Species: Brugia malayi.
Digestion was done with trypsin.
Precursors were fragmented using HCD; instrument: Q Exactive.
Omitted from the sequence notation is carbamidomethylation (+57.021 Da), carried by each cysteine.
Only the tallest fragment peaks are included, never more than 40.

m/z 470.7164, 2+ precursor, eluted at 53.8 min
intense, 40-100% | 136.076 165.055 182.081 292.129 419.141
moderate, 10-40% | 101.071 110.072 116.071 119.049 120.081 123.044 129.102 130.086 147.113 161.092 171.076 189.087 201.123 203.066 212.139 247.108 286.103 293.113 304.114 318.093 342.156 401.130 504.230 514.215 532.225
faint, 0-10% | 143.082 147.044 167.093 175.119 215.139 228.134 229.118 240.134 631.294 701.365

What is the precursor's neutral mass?
Subtract 1.00728 from the m/z and multiply the result by 2: 939.418 Da.

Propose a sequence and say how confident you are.
TSDDIVQY
Probability: 0.99

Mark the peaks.
136.076 imm Y, 182.081 y1, 419.141 b4, 292.129 y2-H2O, 318.093 int SDD, 293.113 y2-NH3, 161.092 a2, 189.087 b2, 101.071 imm Q, 201.123 int DI-CO, 532.225 b5, 504.230 a5, 171.076 b2-H2O, 203.066 int SD, 304.114 b3, 401.130 b4-H2O, 514.215 b5-H2O, 286.103 b3-H2O, 228.134 int VQ, 631.294 b6, 229.118 int DI